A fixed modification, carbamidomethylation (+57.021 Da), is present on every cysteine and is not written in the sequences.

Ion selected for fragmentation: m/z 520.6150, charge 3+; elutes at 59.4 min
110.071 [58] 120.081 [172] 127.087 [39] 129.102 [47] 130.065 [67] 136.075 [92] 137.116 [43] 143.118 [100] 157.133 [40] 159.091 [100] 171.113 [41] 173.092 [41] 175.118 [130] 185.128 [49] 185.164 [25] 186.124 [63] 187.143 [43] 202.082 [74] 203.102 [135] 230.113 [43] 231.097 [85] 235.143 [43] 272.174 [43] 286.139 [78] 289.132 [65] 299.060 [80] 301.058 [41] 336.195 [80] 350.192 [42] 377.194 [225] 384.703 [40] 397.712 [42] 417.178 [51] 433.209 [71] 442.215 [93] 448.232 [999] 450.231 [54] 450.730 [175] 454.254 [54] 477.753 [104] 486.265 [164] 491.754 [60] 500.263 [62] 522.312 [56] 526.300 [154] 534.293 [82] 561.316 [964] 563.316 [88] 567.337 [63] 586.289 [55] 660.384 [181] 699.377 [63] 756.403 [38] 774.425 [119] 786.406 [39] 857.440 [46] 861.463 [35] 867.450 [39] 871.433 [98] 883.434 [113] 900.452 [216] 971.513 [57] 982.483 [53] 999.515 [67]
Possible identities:
- (carb)-KREELSNVLAAMR [almost certain, 98%]
Monoisotopic mass: 1558.8250 Da | Precursor error: -1.1 ppm | Intensity explained: 56% | Backbone bonds with an ion: 8 of 12 | Organism: Homo sapiens | Order taken from the database: K1-E4, A11-M12
Assigned peaks:
ion	m/z
y4	448.232
y5	561.316
y3	377.194
b7	900.452
y6	660.384
b7++	450.730
y1	175.118
y7	774.425
b7-NH3++	442.215
internal SN	202.082
b8	999.515
y2-NH3	289.132
b5	699.377
b8++	500.263
b8-NH3++	491.754
b4	586.289
internal LA	185.128
b5++	350.192
internal LA-CO	157.133
b6-H2O++	384.703
b6	786.406
y8	861.463

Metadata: Organism(s): Homo sapiens. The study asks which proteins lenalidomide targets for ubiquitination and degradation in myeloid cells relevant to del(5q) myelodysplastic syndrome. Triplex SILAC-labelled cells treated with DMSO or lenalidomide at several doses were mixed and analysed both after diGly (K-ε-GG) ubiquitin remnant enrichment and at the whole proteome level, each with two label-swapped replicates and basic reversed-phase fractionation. The sample: extract: whole proteome; method: triplex SILAC (light/medium/heavy), basic reversed-phase fractionation, Q Exactive; silac mix: light lenalidomide 1 uM, medium lenalidomide 10 uM, heavy DMSO; fraction: 10. Peptides were generated by digestion with trypsin. Method used for fragmentation: HCD.